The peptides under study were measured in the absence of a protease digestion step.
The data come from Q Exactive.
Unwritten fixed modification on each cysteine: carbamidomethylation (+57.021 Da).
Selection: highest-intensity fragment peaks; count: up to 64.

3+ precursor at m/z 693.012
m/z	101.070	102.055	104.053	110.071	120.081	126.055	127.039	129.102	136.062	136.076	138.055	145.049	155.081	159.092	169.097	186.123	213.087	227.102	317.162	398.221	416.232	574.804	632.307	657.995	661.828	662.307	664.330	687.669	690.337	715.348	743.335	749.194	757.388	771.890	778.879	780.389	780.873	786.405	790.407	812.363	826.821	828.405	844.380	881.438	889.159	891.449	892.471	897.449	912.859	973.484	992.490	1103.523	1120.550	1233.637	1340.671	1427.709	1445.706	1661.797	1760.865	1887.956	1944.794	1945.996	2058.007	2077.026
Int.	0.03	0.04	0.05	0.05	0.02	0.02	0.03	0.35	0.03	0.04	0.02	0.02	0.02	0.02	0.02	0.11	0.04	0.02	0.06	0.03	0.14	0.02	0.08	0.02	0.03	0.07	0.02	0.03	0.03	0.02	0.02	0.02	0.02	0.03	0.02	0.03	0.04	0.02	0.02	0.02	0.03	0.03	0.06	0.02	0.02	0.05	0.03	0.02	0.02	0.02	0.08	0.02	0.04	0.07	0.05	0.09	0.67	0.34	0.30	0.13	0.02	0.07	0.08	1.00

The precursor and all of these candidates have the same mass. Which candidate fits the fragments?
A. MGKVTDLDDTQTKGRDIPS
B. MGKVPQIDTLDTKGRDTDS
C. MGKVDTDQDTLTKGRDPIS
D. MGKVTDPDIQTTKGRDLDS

D

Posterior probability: 99%
Ion assignments: 2077.026 prec | 1445.706 y13 | 1661.797 y15 | 1760.865 y16 | 416.232 b4 | 186.123 internal GK | 1427.709 y13-H2O | 992.490 y9 | 632.307 b6 | 1233.637 y11 | 1945.996 y18 | 662.307 y6 | 844.380 b8 | 317.162 b3 | 104.053 imm. M | 891.449 y8 | 1120.550 y10 | 780.873 y14^2 | 213.087 internal DP | 398.221 b4-H2O | 101.070 imm. Q | 1103.523 y10-NH3 | 973.484 y18^2 | 790.407 y7